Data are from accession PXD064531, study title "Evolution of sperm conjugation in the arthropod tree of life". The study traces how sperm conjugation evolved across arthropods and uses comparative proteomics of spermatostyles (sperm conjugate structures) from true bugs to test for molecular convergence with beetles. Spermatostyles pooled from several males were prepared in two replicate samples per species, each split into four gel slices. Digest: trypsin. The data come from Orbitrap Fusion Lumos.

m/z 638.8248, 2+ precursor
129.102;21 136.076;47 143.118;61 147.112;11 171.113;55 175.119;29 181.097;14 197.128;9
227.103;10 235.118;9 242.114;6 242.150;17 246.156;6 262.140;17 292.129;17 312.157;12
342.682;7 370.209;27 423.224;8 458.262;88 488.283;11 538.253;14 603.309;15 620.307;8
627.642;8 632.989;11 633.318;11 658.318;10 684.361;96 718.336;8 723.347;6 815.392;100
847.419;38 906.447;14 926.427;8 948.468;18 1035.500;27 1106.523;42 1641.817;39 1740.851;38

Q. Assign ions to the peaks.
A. 147.112 [y1], 262.140 [y2], 458.262 [y4], 684.361 [y6], 342.682 [y6²⁺], 847.419 [y7], 948.468 [y8], 1035.500 [y9], 171.113 [b2], 242.150 [b3], 129.102 [y1-H2O], 143.118 [a2], 197.128 [internal PV], 227.103 [internal PE], 312.157 [internal PVD], 423.224 [internal PEPV], 538.253 [internal PEPVD], 136.076 [imm. Y]

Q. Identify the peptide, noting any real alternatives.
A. GIASTYPEPVDK
Chance of being right: 99%

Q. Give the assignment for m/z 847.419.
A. The signal at m/z 847.419 is annotated y7: the last 7 residues (YPEPVDK), charge 1+.

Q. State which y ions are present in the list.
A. y1, y2, y4, y6, y7, y8 and y9.